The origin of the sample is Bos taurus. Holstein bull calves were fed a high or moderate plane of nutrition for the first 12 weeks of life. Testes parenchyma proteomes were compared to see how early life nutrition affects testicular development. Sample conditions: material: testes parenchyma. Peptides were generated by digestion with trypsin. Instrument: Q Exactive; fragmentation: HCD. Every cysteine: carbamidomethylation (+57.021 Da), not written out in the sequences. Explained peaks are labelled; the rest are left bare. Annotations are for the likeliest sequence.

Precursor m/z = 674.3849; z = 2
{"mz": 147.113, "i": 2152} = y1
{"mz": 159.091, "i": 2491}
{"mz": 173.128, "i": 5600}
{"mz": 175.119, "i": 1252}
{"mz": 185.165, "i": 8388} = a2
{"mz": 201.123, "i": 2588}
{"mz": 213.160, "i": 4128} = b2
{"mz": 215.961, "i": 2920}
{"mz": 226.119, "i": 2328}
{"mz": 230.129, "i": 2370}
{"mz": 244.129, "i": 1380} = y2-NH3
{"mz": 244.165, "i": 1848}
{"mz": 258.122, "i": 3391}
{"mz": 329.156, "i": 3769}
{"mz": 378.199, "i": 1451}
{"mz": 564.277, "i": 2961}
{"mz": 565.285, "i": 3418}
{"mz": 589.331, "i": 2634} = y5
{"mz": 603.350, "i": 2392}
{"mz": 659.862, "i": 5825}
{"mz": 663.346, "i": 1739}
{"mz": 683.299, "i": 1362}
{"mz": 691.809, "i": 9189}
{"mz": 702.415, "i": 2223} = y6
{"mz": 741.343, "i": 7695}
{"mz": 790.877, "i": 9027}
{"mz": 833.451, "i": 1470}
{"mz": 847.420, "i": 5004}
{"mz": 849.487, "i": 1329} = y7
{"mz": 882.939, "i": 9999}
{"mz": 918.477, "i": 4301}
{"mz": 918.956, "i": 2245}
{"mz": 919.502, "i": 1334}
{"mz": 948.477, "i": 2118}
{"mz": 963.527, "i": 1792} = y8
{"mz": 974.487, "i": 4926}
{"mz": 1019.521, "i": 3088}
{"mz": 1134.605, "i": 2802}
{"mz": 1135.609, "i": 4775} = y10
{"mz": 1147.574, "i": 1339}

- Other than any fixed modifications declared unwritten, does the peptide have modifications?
  None to report.

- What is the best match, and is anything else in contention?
  LVTANFITVQNK, probability 99%
Looks chimeric with: SIQADGLVWGSSK/2 at m/z 674.35, with b2 201.123, y4 378.199, y5 564.277, y6 663.346, y8 833.451, y9 948.477, y10 1019.521, y11 1147.574